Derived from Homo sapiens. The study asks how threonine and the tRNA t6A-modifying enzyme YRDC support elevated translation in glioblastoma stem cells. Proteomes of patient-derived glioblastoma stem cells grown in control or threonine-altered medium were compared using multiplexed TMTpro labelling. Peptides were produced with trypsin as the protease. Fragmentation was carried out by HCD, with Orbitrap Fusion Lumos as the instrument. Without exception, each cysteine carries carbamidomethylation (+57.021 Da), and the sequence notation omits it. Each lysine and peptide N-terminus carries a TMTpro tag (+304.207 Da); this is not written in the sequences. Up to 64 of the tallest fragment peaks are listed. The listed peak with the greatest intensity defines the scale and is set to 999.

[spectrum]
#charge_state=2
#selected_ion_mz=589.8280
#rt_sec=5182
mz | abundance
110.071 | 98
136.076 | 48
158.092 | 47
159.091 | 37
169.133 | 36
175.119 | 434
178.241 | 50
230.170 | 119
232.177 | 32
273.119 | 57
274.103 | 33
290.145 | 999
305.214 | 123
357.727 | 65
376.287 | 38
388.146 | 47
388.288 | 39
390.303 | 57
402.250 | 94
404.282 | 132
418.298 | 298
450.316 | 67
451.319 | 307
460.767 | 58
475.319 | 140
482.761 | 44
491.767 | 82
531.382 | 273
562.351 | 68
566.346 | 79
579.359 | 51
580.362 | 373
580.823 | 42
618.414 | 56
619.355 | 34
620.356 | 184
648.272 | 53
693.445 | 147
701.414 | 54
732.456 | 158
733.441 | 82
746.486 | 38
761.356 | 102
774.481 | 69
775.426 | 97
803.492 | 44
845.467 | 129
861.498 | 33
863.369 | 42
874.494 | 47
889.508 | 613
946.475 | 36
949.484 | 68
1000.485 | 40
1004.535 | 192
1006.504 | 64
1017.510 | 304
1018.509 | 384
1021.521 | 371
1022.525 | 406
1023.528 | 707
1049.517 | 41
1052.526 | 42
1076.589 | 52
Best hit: LLGWDDR
P(correct): 0.95
PTMs: only the fixed ones; Chemical formula: C47[13C]7H84N12[15N]2O15; Monoisotopic mass: 1177.6416 Da; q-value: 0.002; From protein: Protein THEM6 (THEM6, Q8WUY1); Protein positions: 123-129; Protein's organism: Homo sapiens; Neutral mass: 1177.641 Da; Residues the ladder does not order: G3-W4
Matched peaks:
m/z 290.145: y(2)+
m/z 889.508: b(5)+
m/z 175.119: y(1)+
m/z 418.298: b(1)+
m/z 531.382: b(2)+
m/z 1004.535: b(6)+
m/z 305.214: intact tag
m/z 761.356: y(6)+
m/z 774.481: b(4)+
m/z 273.119: y(2)-NH3+
m/z 390.303: a(1)+
m/z 648.272: y(5)+
m/z 388.146: y(3)-NH3+
m/z 158.092: y(1)-NH3+
m/z 580.823: precursor-H2O++
m/z 746.486: a(4)+
m/z 159.091: Imm-W